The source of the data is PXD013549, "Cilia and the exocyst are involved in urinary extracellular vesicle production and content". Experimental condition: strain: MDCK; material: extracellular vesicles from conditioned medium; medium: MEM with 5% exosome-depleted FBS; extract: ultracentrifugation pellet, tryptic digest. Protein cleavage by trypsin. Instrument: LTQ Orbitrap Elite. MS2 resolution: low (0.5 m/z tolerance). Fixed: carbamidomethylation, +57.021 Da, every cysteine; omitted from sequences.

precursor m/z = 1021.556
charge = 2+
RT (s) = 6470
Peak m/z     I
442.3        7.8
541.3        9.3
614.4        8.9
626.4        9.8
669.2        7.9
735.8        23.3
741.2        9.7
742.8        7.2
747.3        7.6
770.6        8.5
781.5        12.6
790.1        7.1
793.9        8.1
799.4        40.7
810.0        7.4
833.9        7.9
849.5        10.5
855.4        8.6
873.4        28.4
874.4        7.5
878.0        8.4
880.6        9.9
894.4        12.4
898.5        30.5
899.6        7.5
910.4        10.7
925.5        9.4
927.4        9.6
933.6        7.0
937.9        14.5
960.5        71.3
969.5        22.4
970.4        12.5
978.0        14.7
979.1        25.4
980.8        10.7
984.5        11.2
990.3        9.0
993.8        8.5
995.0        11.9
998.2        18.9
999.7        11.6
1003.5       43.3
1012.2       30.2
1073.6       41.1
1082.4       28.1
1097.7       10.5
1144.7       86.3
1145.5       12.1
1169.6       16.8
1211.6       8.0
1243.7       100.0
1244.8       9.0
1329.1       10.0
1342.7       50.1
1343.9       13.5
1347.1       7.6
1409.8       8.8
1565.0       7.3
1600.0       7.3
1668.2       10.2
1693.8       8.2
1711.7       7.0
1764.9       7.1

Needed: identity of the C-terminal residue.
K = lysine.

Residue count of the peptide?
It contains 19 residues.

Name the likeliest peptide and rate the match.
EVEVDKVVALSGEQVEAIK
Probability: 0.99

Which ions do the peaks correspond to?
ion	m/z
y12	1243.7
y11	1144.7
y9	960.5
y13	1342.7
y10	1073.6
b7	799.4
b8	898.5
precursor-H2O^2+	1012.2
y8	873.4
y14^2+	735.8
b9	969.5
b11	1169.6
y13 13C	1343.9
b7-H2O	781.5
b9 13C	970.4
y11 13C	1145.5
b8-H2O	880.6
y5-H2O	541.3
y12 13C	1244.8
y8-H2O	855.4
b16-H2O	1693.8
y15^2+	793.9
y16-H2O^2+	833.9
y4-H2O	442.3
y8 13C	874.4
b8 13C	899.6
b15-H2O	1565.0
b17-H2O	1764.9